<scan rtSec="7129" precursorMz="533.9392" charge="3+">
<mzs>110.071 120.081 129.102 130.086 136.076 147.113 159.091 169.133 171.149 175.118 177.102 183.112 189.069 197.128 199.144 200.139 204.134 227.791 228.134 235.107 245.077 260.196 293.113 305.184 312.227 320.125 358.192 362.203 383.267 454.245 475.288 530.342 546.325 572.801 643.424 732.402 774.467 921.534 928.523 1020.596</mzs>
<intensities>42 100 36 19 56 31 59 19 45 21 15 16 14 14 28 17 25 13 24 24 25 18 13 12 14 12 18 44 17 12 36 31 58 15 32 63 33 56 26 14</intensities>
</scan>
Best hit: MGFDEVFMINLKR
Match confidence: confident, 99%
Mods: none | Calculated mass: 1598.7949 Da | Explained intensity: 28% | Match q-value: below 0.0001 | Source protein: Procollagen galactosyltransferase 1 (Colgalt1, Q8K297) | Location: 333-345 | Taxon: Mus musculus | Residues whose order the peaks leave open: M1-G2, F3-E5, N10-K12
Assignments: Imm-F = 120.08 | y7 = 921.53 | y6 = 774.47 | y5 = 643.42 | y4 = 530.34 | y1 = 175.12 | y3-NH3^2 = 200.14 | y8 = 1020.60 | b2 = 189.07 | int. GFD = 320.13

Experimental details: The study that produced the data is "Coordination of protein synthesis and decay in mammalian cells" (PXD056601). The sample was taken from Mus musculus. Protease used: trypsin. Fragment spectra were generated by HCD and measured on Orbitrap Exploris 480.